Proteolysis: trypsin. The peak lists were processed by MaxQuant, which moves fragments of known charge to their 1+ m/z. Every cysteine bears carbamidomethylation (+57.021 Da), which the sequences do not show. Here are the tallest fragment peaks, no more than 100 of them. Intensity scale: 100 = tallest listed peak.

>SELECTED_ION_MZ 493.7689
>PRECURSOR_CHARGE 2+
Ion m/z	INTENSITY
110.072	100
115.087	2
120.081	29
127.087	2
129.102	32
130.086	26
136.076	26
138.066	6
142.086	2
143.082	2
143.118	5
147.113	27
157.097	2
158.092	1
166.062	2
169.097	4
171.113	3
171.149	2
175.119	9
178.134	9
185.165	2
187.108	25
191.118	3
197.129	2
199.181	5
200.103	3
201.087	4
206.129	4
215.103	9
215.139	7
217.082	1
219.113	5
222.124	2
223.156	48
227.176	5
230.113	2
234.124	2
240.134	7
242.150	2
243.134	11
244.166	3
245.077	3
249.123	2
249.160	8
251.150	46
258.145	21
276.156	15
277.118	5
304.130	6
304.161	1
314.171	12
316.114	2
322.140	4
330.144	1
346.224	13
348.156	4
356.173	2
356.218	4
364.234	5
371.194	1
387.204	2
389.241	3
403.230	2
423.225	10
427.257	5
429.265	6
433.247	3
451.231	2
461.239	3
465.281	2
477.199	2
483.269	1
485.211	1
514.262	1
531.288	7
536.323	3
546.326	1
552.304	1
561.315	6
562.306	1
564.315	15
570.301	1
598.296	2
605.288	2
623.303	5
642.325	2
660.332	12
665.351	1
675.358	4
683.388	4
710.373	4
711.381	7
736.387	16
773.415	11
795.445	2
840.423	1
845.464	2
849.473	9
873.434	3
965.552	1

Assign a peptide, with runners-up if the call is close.
HLLEAFEK
Chance of being right: 99%
Competing matches: n/a

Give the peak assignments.
110.07 [H immonium], 120.08 [F immonium], 129.10 [y1-H2O], 130.09 [y1-NH3], 147.11 [y1], 191.12 [int. AF-CO], 199.18 [int. LL-CO], 201.09 [int. EA], 215.14 [int. LE-CO], 219.11 [int. AF], 223.16 [a2], 227.18 [int. LL], 243.13 [int. LE], 249.12 [int. FE-CO], 251.15 [b2], 258.15 [y2-H2O], 276.16 [y2], 277.12 [int. FE], 314.17 [int. LEA], 330.14 [int. EAF-H2O], 346.22 [b3-H2O], 348.16 [int. EAF], 356.22 [int. LLE], 364.23 [b3], 423.23 [y3], 427.26 [int. LLEA], 461.24 [int. LEAF], 477.20 [int. EAFE], 536.32 [a5], 564.32 [b5], 605.29 [y5-H2O], 623.30 [y5], 683.39 [a6], 711.38 [b6], 736.39 [y6], 840.42 [b7], 849.47 [y7]

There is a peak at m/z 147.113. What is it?
m/z 147.113 represents y1, namely the last residue (K), charge 1+.

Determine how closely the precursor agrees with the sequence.
Expected m/z 493.7689; deviation 0.0 ppm.

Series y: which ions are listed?
y1, y2, y3, y5, y6 and y7.

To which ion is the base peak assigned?
At m/z 110.072 the ion is H immonium, which denotes the immonium ion of histidine.